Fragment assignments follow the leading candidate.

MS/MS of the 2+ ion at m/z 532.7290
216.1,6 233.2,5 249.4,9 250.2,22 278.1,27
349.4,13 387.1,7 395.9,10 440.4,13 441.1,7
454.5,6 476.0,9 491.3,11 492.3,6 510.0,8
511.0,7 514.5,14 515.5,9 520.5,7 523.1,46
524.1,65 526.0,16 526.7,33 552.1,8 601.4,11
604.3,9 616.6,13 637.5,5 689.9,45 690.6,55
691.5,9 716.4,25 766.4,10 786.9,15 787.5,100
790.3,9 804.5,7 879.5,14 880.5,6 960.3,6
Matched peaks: y3 at 454.5, y4 at 601.4, y5 at 716.4, y6 at 787.5, y7^2+ at 476.0, b2 at 278.1, b3 at 349.4, a2 at 250.2, precursor-H2O^2+ at 524.1
Candidate: NYADFC[Carbamidomethyl]FK
Estimated confidence: near certain, 99%
Mods: carbamidomethylation on C6
Formula: C49H65N11O14S
Mass error: +0.1 ppm
Backbone bonds with an ion: 5 of 7
Observed mass: 1063.443 Da
Residues the ladder does not order: C6-K8

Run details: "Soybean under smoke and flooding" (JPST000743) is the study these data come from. Experimental condition: organism: Glycine max. enzyme=trypsin. The instrument was LTQ Orbitrap. The fragment scans are low resolution (about ±0.5 m/z).